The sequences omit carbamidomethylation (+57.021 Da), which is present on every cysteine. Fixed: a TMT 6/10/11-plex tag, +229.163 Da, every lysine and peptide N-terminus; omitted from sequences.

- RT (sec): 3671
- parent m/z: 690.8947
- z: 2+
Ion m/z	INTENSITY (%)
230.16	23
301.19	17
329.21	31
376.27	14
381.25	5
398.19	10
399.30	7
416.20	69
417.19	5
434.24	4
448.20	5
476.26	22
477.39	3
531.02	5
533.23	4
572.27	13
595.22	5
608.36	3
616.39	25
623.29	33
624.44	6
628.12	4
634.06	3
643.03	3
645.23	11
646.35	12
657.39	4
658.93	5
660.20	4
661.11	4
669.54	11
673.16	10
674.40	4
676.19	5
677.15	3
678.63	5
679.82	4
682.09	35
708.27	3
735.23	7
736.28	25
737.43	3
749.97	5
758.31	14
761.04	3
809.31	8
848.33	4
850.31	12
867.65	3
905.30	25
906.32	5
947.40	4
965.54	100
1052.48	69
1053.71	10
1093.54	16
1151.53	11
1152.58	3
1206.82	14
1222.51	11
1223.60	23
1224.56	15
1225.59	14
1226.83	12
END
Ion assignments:
416.20	y3
645.23	y5
758.31	y6
905.30	y7
1052.48	y8
329.21	b1
476.26	b2
623.29	b3
736.28	b4
850.31	b5
965.54	b6
1093.54	b7
398.19	y3-H2O
947.40	b6-H2O
301.19	a1
448.20	a2
595.22	a3
682.09	p-H2O^2
417.19	y3 M+1
477.39	b2 M+1
624.44	b3 M+1
737.43	b4 M+1
906.32	y7 M+1
Potential peptides:
- VFFINDQLR (0.99)
Molecular formula: C62[13C]4H102N15[15N]O16
Calculated mass: 1379.7764 Da
Mass error: -1.1 ppm
Intensity explained: 61%
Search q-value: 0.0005
Protein: Pleckstrin homology domain-containing family A member 7 (PLEKHA7, Q6IQ23)
Protein positions: 25-33
Organism: Homo sapiens
Precursor neutral mass: 1379.775 Da
Order not shown by the fragments: L8-R9

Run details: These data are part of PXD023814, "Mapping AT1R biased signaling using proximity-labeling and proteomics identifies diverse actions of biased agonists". The sample was sourced from Homo sapiens. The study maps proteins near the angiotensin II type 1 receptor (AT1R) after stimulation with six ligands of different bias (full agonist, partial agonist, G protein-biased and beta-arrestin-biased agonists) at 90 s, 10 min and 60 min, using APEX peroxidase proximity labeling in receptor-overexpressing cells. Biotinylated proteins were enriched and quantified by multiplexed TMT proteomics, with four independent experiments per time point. Experimental condition: material: cells (streptavidin-enriched proximity-labeled proteins); genotype: doxycycline-inducible AT1R-APEX overexpression; extract: biotin-streptavidin enrichment; method: TMT multiplexed labeling, Orbitrap. The peptides come from proteins digested with trypsin. Fragmentation used: CID. Fragments were measured at unit resolution, so match them within 0.5 m/z.